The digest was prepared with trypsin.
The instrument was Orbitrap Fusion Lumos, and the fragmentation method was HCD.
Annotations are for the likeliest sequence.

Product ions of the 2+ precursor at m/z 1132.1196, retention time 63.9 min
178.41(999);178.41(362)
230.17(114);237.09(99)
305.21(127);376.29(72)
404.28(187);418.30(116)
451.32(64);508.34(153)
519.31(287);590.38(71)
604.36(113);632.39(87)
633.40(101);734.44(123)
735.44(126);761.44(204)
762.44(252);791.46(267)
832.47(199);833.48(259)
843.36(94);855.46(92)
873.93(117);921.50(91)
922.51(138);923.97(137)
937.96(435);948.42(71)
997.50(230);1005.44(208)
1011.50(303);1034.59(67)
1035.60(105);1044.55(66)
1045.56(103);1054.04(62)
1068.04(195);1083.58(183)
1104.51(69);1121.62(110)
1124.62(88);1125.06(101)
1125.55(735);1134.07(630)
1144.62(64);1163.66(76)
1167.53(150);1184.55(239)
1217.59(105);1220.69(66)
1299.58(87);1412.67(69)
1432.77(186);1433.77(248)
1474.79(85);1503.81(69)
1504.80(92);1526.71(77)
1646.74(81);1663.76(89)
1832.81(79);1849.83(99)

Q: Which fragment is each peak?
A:
- cleaved tag, 305.21
- a1, 376.29
- b1, 404.28
- y1, 451.32
- y2, 508.34
- b2, 519.31
- b3, 632.39
- y4, 734.44
- b4, 761.44
- y5, 791.46
- b5, 832.47
- b7, 1044.55

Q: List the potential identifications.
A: [TMTpro]-VDIEAPDVSLEGPEGK[TMTpro]
Estimated confidence: almost certain, 99%

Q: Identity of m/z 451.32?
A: Peak m/z 451.32 -> y1: the last residue (K), charge 1+.

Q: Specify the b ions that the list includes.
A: b1, b2, b3, b4, b5 and b7.

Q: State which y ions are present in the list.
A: y1, y2, y4 and y5.